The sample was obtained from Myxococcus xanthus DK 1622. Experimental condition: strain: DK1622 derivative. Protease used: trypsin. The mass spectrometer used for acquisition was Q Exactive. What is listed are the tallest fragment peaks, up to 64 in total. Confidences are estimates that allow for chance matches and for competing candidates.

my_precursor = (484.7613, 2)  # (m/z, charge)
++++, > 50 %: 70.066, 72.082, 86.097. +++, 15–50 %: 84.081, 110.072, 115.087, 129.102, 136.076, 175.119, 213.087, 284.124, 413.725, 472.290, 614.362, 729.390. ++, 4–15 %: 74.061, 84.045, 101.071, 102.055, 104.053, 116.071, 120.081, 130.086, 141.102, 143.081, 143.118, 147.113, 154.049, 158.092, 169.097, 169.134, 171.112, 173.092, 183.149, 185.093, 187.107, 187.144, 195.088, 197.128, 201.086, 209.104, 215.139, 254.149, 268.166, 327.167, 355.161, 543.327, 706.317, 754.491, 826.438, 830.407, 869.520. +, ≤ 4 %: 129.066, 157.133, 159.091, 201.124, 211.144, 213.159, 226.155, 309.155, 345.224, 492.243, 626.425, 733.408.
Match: AAPDAAPSIR
Match confidence: almost certain
Calculated monoisotopic mass: 967.5087 Da | Precursor error: -0.7 ppm | Bonds covered: 6 of 9 | From protein: 4-alpha-glucanotransferase (MXAN_0529, Q1DEX5) | Protein positions: 156-165 | Neutral mass: 967.508 Da | Order not shown by the fragments: P7-I9
Ion assignments: imm. P 70.07; imm. L/I 86.10; a2+ 115.09; y4+ 472.29; y1+ 175.12; y8++ 413.73; internal PD 213.09; y7+ 729.39; y6+ 614.36; internal APD 284.12; internal PS 185.09; y5+ 543.33; internal AP 169.10; b2+ 143.08; b4+ 355.16; internal AP-CO 141.10; y1-NH3+ 158.09; y8+ 826.44; a4+ 327.17; internal SI 201.12